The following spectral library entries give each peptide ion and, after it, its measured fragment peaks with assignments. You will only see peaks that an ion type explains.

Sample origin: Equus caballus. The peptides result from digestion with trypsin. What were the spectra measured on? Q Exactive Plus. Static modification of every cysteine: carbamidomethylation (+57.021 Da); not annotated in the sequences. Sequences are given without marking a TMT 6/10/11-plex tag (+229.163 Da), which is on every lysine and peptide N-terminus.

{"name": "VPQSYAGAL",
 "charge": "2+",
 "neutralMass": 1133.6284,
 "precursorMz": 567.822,
 "masses": [101.071,132.102,136.075,203.139,230.170,301.243,329.238,554.349,623.371,641.380,804.436],
 "heights": [17,28,100,10,90,14,42,15,21,33,15],
 "label": ["imm. Q","y1+","imm. Y","y2+","cleaved tag","a1+","b1+","b3+","b4-H2O+","b4+","b5+"]}
Certainty: high, 99%

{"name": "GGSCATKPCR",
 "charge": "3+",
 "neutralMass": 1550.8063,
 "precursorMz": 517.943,
 "masses": [112.087,133.043,158.092,175.118,230.170,287.190,318.123,344.212,395.233,415.175,431.245,432.200,481.277,511.937,551.807,560.812,563.282,591.274,633.317,634.317,662.317,763.360],
 "heights": [14,14,10,46,100,8,15,7,6,34,15,25,6,10,5,47,7,13,5,9,19,10],
 "label": ["imm. R-NH3","imm. C(cam)","y1-NH3+","y1+","cleaved tag","b1+","y2-NH3+","b2+","y4++","y3-NH3+","b3+","y3+","y6++","precursor-H2O+++","b7-H2O++","b7++","a4+","b4+","y9++","a5+","b5+","b6+"]}
Certainty: high, 99%